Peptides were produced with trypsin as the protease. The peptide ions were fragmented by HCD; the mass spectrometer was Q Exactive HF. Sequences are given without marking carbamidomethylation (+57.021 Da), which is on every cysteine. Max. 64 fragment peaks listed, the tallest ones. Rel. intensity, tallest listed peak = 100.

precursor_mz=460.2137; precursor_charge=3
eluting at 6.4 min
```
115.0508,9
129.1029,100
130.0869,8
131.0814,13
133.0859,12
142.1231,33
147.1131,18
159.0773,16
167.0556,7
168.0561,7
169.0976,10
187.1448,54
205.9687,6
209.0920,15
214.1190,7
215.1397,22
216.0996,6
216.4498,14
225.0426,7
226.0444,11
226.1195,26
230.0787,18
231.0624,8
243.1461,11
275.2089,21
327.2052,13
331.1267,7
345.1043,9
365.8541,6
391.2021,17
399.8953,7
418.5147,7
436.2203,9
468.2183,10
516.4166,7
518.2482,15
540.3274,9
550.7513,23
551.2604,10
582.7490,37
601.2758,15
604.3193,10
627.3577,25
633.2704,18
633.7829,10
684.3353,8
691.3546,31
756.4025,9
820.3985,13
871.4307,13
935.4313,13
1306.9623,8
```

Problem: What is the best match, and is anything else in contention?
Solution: ITGGDDESGRPM(ox)K, probability 99%

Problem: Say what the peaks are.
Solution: {"147.1131": "y1", "391.2021": "y3", "604.3193": "y5", "691.3546": "y6", "820.3985": "y7", "935.4313": "y8", "468.2183": "y8++", "582.7490": "y11++", "633.2704": "y12++", "215.1397": "b2", "129.1029": "y1-H2O", "130.0869": "y1-NH3", "327.2052": "y3-CH4SO", "540.3274": "y5-CH4SO", "627.3577": "y6-CH4SO", "756.4025": "y7-CH4SO", "871.4307": "y8-CH4SO", "436.2203": "y8-CH4SO++", "550.7513": "y11-CH4SO++", "601.2758": "y12-CH4SO++", "187.1448": "a2", "216.0996": "internal-TGG", "230.0787": "internal-GGD", "331.1267": "internal-TGGD", "345.1043": "internal-GGDD"}

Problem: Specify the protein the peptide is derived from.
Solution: 40S ribosomal protein S6 (H312_01338, A0A059F238), residues 51 to 63.

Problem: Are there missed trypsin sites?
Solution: No, none.

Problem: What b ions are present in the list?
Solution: b2.

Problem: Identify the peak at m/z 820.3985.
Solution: The ion observed at m/z 820.3985 is y7. It represents the last 7 residues (ESGRPMK), charge 1+.